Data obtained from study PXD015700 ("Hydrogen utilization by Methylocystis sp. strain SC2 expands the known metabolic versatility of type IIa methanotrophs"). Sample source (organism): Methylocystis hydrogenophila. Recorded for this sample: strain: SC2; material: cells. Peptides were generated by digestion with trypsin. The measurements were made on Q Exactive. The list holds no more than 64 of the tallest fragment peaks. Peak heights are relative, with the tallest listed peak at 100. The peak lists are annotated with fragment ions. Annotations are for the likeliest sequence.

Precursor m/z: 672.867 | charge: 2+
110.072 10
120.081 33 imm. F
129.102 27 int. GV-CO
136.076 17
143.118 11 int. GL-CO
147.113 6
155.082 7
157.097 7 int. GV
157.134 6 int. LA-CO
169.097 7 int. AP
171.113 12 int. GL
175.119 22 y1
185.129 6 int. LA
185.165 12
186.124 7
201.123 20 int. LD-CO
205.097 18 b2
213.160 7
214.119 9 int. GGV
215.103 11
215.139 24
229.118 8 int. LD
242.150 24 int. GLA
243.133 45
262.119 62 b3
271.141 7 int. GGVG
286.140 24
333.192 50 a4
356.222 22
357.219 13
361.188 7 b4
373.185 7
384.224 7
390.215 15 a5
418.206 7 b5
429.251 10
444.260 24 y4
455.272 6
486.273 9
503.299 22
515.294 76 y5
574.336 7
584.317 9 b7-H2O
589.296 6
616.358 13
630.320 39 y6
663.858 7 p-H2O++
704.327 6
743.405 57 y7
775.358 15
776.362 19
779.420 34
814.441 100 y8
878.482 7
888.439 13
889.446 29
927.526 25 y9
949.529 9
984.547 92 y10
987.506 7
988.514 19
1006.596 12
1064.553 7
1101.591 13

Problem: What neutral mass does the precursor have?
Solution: Result 1343.719 Da; calc: (m/z − 1.00728) × 2.

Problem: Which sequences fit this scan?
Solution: FGGVGLALDAPATR, very strong
Likely interfering peptide: IEIVLADDAVER, charge 2, m/z 671.86; its peaks: b2 243.133, y5 589.296, y7 775.358, y8 888.439, y9 987.506